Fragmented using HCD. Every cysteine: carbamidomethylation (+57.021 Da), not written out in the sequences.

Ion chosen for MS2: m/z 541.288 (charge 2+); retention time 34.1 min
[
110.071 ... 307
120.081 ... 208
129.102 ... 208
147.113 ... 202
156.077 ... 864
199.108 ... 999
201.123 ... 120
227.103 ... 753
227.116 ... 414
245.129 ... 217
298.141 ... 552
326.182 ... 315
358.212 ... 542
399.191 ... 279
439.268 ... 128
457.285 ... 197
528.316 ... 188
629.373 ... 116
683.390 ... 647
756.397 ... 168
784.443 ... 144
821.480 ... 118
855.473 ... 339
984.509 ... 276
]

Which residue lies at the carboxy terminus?
Histidine [H].

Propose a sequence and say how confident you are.
PEATPFLVAH
Match confidence: very strong, 99%

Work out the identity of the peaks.
y1 at 156.077 | y2 at 227.116 | y3 at 326.182 | y4 at 439.268 | y6 at 683.390 | y7 at 784.443 | y9 at 984.509 | b2 at 227.103 | b3 at 298.141 | b4 at 399.191 | b7 at 756.397 | b8 at 855.473 | a2 at 199.108 | internal PF at 245.129 | internal PFL at 358.212 | internal PFLV at 457.285 | internal PFLVA at 528.316 | imm(H) at 110.071 | imm(F) at 120.081

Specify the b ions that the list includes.
b2, b3, b4, b7 and b8.

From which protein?
Inhibin alpha chain (INHA, P05111), residues 209 to 218.

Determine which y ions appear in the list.
y1, y2, y3, y4, y6, y7 and y9.

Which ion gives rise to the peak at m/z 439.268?
m/z 439.268 is labelled y4, which refers to the last 4 residues (LVAH), charge 1+.